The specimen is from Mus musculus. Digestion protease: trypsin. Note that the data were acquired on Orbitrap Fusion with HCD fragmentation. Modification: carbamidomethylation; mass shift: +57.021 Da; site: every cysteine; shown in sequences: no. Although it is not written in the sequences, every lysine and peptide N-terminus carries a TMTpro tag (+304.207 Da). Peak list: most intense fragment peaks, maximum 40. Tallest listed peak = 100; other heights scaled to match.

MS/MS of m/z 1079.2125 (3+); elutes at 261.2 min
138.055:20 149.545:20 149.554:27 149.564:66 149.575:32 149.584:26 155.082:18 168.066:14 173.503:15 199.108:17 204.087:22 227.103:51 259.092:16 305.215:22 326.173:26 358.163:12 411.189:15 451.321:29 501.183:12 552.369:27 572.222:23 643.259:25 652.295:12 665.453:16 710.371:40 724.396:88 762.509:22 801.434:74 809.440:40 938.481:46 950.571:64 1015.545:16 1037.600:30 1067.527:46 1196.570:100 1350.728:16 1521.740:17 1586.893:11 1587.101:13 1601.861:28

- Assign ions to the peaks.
  451.321 -> y1 | 552.369 -> y2 | 665.453 -> y3 | 950.571 -> y6 | 1037.600 -> y7 | 1350.728 -> y10 | 724.396 -> y11++ | 1601.861 -> y13 | 801.434 -> y13++ | 710.371 -> b3 | 809.440 -> b4 | 938.481 -> b5 | 1067.527 -> b6 | 1196.570 -> b7 | 1521.740 -> b10 | 155.082 -> int PG | 199.108 -> int EP-CO | 227.103 -> int EP | 259.092 -> int EE | 326.173 -> int PEV | 358.163 -> int EEV | 411.189 -> int PPSE | 305.215 -> whole tag

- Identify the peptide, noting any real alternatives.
  FEEVEEEPEVIPGPPSESPGMLTK
How sure: 0.90

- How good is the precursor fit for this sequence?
  -10.7 ppm, based on a calculated m/z of 1079.2240.